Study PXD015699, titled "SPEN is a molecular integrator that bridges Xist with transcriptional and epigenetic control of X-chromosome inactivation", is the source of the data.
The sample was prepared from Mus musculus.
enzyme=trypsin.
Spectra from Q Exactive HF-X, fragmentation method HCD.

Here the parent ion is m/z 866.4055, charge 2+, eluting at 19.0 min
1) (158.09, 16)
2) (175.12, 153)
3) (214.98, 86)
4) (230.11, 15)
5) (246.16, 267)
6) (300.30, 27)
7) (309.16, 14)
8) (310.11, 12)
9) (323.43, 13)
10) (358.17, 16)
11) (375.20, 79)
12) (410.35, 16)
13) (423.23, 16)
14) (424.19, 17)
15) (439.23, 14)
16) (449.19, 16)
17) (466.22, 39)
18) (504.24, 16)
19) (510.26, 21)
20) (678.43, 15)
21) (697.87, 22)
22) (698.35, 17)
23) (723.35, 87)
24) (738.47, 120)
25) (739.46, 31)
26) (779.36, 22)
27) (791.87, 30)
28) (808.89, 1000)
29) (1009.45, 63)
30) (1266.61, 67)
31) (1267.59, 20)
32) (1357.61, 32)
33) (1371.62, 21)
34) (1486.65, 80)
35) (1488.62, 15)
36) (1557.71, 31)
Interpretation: DGHRKEDVYQEEAR
P(correct): 0.99
Not ruled out: none
Calculated mass: 1730.7972 Da | Explained intensity: 79% | Organism: Mus musculus | Neutral mass: 1730.796 Da | Order not shown by the fragments: G2-H3, K5-E6, D7-Q10
Ions assigned: 808.89 [y13^2], 246.16 [y2], 175.12 [y1], 723.35 [b6], 1486.65 [b12], 375.20 [y3], 1266.61 [y10], 1009.45 [y8], 466.22 [b4], 1357.61 [b11], 1557.71 [b13], 779.36 [b13^2], 358.17 [y3-NH3], 504.24 [y4], 158.09 [y1-NH3], 449.19 [b4-NH3], 310.11 [b3]